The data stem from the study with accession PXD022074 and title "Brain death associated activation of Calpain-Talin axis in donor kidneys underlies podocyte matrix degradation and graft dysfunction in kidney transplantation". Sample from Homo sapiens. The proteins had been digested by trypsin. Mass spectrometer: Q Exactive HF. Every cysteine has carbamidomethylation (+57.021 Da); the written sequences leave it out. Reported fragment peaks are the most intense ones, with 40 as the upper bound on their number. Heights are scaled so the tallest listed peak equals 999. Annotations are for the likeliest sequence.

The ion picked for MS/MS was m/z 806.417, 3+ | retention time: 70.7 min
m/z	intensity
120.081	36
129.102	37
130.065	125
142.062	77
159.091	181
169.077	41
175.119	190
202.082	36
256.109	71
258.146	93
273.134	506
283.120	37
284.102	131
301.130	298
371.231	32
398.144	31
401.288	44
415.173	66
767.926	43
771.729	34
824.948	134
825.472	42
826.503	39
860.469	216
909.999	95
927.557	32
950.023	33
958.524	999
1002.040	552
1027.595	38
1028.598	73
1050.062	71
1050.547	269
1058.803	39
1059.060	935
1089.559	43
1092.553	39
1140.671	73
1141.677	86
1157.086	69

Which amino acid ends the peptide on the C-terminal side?
Arginine, symbol R.

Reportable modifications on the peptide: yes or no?
No.

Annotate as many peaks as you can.
* 120.08 = imm(F)
* 159.09 = imm(W)
* 175.12 = y1
* 202.08 = int NS
* 273.13 = a2
* 283.12 = b2-H2O
* 284.10 = b2-NH3
* 301.13 = b2
* 398.14 = b3-NH3
* 401.29 = y3
* 415.17 = b3
* 767.93 = y12 2+
* 824.95 = y13 2+
* 860.47 = y14 2+
* 910.00 = y15 2+
* 958.52 = y16 2+
* 1002.04 = y17 2+
* 1050.06 = y18-H2O 2+
* 1050.55 = y18-NH3 2+
* 1059.06 = y18 2+

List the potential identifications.
#1 NWNSPVANFIMESQRLELIR, 99%

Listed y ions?
y1, y3, y12, y13, y14, y15, y16, y17 and y18.

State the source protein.
Aspartate--tRNA ligase, mitochondrial (DARS2, Q6PI48), residues 409 to 428.

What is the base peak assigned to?
You are looking at y16 2+ at m/z 958.524, which corresponds to the last 16 residues (PVANFIMESQRLELIR), charge 2+.